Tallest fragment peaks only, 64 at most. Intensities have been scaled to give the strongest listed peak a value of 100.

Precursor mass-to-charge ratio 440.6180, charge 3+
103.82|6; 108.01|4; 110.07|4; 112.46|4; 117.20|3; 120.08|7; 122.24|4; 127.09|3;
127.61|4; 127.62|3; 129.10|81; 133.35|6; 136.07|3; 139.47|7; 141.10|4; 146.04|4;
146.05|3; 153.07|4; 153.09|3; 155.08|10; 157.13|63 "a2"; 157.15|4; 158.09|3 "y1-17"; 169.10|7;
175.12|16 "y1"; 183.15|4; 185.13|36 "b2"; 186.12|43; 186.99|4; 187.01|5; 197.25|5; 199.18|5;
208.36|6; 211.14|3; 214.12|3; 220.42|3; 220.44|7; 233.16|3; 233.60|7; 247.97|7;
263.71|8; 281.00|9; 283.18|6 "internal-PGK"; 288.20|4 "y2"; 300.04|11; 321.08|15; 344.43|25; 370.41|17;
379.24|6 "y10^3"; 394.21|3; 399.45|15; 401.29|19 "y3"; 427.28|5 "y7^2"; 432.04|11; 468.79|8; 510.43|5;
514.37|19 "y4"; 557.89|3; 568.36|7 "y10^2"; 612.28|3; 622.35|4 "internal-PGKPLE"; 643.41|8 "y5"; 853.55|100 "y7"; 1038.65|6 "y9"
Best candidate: IAPGKPLELLLR, 99%
Elemental formula: C62H110N16O15
Calculated monoisotopic mass: 1318.8337 Da
Precursor mass error: -1.1 ppm
From protein: Valine--tRNA ligase (valS, Q8XCB3)
Position in protein: 816-827
Cleavage: one end was not made by the enzyme
Order not fixed by the main ion series: I1-A2, G4-K5, P6-L7

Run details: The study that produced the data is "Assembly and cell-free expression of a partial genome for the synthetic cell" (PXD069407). Sample conditions: material: cell-free expression reaction (PURE system); time: 16 h at 37 °C; extract: tryptic digest. Digest: trypsin. Instrument used: Q Exactive.